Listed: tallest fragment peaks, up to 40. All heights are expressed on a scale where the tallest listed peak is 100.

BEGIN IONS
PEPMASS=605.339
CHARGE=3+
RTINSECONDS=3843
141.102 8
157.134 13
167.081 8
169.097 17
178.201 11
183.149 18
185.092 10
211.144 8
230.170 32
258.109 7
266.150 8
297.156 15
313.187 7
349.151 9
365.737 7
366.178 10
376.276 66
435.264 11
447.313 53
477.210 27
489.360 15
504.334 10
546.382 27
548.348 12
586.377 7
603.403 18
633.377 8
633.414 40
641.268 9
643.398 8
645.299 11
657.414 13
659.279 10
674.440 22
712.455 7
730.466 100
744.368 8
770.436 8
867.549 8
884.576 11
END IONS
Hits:
- AGEQSWIQALPSVAK(+229.16) [99%]
Modifications: a TMT 6/10/11-plex tag on K15 | Molecular formula: C79[13C]4H133N20[15N]O24 | Calculated monoisotopic mass: 1812.9937 Da | Intensity explained: 60% | Bonds covered: 7 of 14 | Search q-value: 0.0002 | Source protein: D-glutamate cyclase, mitochondrial (Dglucy, Q8BH86) | Location: 554-568 | Organism: Mus musculus
Annotated peaks:
376.276 y1
447.313 y2
546.382 y3
633.414 y4
730.466 y5
365.737 y5 2+
258.109 b3
659.279 b6
712.455 y5-H2O
770.436 y12-NH3 2+
641.268 b6-H2O
167.081 int(PS-H2O)
183.149 int(LP-CO)
185.092 int(PS)
211.144 int(LP)
313.187 int(IQA)
230.170 cleaved tag

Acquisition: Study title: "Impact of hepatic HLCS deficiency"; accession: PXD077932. Taxon: Mus musculus. Conditions of this sample: run type: fraction series; material: liver; genotype: Hlcs floxed; time: 24 h fasted; tmt mix: eGFP-injected control and iCre-injected Hlcs liver knockout; fraction: 3. Protease used: trypsin. Spectra were recorded on Orbitrap Fusion Lumos using HCD fragmentation.